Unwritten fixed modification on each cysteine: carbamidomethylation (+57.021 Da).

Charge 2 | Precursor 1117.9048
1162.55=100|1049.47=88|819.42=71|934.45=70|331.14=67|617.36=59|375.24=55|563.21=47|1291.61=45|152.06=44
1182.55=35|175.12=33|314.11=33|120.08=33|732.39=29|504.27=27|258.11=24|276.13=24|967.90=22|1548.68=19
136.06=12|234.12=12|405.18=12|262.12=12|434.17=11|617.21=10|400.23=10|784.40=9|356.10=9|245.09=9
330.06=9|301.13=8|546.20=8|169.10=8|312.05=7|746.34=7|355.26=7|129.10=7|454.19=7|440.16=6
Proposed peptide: NFS[Phospho]CGS[Phospho]MELDDSDLESLR, almost certain, 99%
Molecular formula: C83H133N23O41P2S2
Calculated monoisotopic mass: 2233.7946 Da
Precursor error: +0.2 ppm
Backbone bonds with an ion: 11 of 17
Species: Mus musculus
Residues whose order the peaks leave open: N1-F2, S3-M7, S16-L17
Annotated peaks: imm F = 120.08 | y1 = 175.12 | a2 = 234.12 | b2-NH3 = 245.09 | b2 = 262.12 | b3-H3PO4 = 331.14 | y3 = 375.24 | y4 = 504.27 | y5 = 617.36 | y6 = 732.39 | y13-H3PO4++ = 746.34 | y7 = 819.42 | y8 = 934.45 | y9 = 1049.47 | y10 = 1162.55 | y11 = 1291.61 | y14-H3PO4 = 1548.68

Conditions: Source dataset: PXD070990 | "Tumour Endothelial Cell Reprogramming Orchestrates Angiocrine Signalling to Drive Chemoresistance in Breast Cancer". The sample was obtained from Mus musculus. Recorded for this sample: strain: MMTV-PyMT tumour-derived cancer cells; material: cultured tumour epithelial cells; time: 2 days; extract: phosphopeptides (TiO2 enrichment). Digest: trypsin. The experiment used Q Exactive as its mass spectrometer.